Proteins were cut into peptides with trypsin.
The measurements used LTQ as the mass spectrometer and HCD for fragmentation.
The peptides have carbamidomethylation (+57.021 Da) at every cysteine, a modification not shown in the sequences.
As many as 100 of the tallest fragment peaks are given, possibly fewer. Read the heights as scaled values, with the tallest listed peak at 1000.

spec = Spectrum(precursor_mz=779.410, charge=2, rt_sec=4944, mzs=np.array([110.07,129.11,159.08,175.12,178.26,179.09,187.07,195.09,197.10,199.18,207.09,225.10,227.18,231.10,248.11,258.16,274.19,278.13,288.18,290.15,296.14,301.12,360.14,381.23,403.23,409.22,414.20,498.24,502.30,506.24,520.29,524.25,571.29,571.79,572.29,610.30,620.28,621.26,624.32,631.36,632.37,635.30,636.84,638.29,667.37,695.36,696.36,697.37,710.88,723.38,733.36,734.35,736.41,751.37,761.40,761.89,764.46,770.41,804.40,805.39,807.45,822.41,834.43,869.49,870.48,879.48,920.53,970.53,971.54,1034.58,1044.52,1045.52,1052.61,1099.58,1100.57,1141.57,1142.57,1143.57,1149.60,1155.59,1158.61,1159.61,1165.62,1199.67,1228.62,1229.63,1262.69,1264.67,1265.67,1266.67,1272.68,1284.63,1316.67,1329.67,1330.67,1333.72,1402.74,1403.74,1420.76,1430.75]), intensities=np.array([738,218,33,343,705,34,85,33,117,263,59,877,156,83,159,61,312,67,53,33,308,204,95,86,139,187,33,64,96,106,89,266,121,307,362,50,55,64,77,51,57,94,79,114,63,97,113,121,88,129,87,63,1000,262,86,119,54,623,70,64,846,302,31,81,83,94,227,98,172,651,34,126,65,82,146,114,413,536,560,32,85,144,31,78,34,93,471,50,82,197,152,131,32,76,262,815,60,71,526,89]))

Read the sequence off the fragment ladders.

Precursor at m/z 779.410 and 2+, hence neutral mass 1556.805 Da.

Take water plus a proton (19.018) as the start and read the y series from the C-terminus:
y1 175.12: +156.10 = R
y2 274.19: +99.07 = V
y3 403.23: +129.04 = E
y4 502.30: +99.07 = V
y6 736.41: +234.11 = a gap that fits A + Y, or F + S, or H + P (order open)
y7 807.45: +71.04 = A
y8 920.53: +113.08 = L/I
y9 1034.58: +114.05 = N
y10 1149.60: +115.02 = D
y11 1262.69: +113.09 = L/I
y12 1333.72: +71.03 = A
y13 1420.76: +87.04 = S
Step from the last y ion to MH+: 137.05 = H

The b ladder begins at 1.007 (a proton) and is read from the N-terminus:
b2 225.10: +224.09 = a gap that fits H + S (order open)
b3 296.14: +71.04 = A
b4 409.22: +113.08 = L/I
b5 524.25: +115.03 = D
b6 638.29: +114.04 = N
b7 751.37: +113.08 = L/I
b8 822.41: +71.04 = A
b 1155.59: +333.18 = a gap of unknown composition
b 1284.63: +129.04 = E
Spacing between the final b ion and MH+ minus water: 255.17 = a gap that fits R + V (order open)

Result: HSALDNLA[234.11]VEVR, incomplete where a mass is shown. I and L are not distinguished.

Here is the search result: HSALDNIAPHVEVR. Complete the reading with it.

The gap of 234.11 is PH, calculated 234.112.
The peptide's calculated mass is 1556.806 Da.

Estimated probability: 0.99
Labelled peaks:
110.07	imm. H
159.08	int(SA)
175.12	y1
197.10	a2
207.09	b2-H2O
225.10	b2
274.19	y2
278.13	b3-H2O
296.14	b3
381.23	a4
403.23	y3
409.22	b4
414.20	int(ALDN)
502.30	y4
506.24	b5-H2O
524.25	b5
610.30	a6
620.28	b6-H2O
621.26	b6-NH3
638.29	b6
667.37	y12²⁺
710.88	y13²⁺
723.38	a7
733.36	b7-H2O
734.35	b7-NH3
736.41	y6
751.37	b7
770.41	prec-H2O²⁺
804.40	b8-H2O
805.39	b8-NH3
807.45	y7
822.41	b8
920.53	y8
1034.58	y9
1149.60	y10
1155.59	b11
1262.69	y11
1284.63	b12
1333.72	y12
1402.74	y13-H2O
1403.74	y13-NH3
1420.76	y13